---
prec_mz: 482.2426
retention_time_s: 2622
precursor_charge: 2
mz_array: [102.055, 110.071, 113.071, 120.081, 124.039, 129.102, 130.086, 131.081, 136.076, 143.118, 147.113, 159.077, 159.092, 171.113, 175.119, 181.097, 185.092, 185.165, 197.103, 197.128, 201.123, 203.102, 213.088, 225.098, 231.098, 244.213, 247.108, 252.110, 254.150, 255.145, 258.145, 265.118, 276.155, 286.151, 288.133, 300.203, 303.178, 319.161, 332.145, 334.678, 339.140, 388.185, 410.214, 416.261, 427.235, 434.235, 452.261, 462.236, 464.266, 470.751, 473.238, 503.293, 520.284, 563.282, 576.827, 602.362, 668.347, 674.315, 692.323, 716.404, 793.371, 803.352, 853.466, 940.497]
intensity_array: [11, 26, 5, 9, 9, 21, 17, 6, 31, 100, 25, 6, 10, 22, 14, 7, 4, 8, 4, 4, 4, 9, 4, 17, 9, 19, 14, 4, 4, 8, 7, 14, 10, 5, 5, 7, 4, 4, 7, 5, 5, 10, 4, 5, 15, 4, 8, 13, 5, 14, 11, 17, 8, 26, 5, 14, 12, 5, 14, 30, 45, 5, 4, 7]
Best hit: GLTETWEK (confidence 0.99)
Formula: C43H66N10O15
Share of listed intensity explained: 49%
Backbone bonds with an ion: 6 of 7
Protein match: Zn-dependent peptidase, putative (EHI_124430, C4LZH9)
Measured neutral mass: 962.471 Da
Assignments: 102.06 -> imm. E | 129.10 -> y1-H2O | 130.09 -> y1-NH3 | 143.12 -> a2 | 147.11 -> y1 | 159.09 -> imm. W | 171.11 -> b2 | 203.10 -> internal TE-CO | 213.09 -> internal TE-H2O | 231.10 -> internal TE | 254.15 -> b3-H2O | 258.15 -> y2-H2O | 276.16 -> y2 | 288.13 -> internal TW | 332.15 -> internal TET | 388.19 -> y6-H2O 2+ | 462.24 -> y3 | 473.24 -> parent-H2O 2+ | 563.28 -> y4 | 674.32 -> y5-H2O | 692.32 -> y5 | 793.37 -> y6

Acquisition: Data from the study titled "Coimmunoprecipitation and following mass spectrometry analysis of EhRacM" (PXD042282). The biological material was derived from Entamoeba histolytica HM-1:IMSS. The protein sample was treated with trypsin for digestion. Mass spectrometer: Orbitrap Fusion Lumos.